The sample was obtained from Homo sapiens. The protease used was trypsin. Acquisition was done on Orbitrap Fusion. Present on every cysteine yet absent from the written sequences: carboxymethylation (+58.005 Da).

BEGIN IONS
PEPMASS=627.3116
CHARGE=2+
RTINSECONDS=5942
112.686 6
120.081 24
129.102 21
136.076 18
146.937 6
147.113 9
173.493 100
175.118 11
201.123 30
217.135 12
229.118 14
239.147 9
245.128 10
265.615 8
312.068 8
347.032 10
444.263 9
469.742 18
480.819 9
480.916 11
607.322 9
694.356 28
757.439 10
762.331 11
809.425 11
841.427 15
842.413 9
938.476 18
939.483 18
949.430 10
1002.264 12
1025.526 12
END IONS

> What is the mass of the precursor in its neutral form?
Mass (neutral) 1252.609 Da, computed as (m/z − 1.00728) × 2.

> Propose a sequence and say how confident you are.
DISPFSYTAPR (confidence 99%)

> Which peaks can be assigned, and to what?
120.081	imm. F
136.076	imm. Y
175.118	y1
201.123	a2
229.118	b2
444.263	y4
469.742	y8++
607.322	y5
694.356	y6
841.427	y7
938.476	y8
939.483	y8 13C

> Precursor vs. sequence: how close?
m/z calculated: 627.3117. Resulting error: -0.1 ppm.

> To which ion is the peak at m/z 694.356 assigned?
The ion observed at m/z 694.356 is y6. It represents the last 6 residues (SYTAPR), charge 1+.